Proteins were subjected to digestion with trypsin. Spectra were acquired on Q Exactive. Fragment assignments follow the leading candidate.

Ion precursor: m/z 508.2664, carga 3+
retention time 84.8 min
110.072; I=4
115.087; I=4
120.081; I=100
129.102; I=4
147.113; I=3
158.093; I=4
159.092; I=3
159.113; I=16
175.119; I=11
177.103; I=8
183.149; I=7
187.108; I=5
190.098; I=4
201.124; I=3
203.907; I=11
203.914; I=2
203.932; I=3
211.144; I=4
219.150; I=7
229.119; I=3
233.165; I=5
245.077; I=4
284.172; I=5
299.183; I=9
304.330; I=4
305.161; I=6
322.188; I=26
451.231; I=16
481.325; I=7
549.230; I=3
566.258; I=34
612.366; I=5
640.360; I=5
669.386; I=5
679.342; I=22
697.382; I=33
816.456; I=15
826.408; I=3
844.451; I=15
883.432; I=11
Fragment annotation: 175.119 (y1), 322.188 (y2), 451.231 (y3), 566.258 (y4), 679.342 (y5), 826.408 (y6), 883.432 (y7), 299.183 (b3), 640.360 (b6), 697.382 (b7), 844.451 (b8), 158.093 (y1-17), 305.161 (y2-17), 549.230 (y4-17), 115.087 (a2), 612.366 (a6), 669.386 (a7), 816.456 (a8), 183.149 (int. PL-28), 201.124 (int. ID-28), 211.144 (int. PL), 229.119 (int. ID), 245.077 (int. DE), 120.081 (imm. F)
Peptide: AARPLMGFIDEFR (0.99)
Mass error: +0.8 ppm | Explained intensity: 80% | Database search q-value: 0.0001 | Observed mass: 1521.777 Da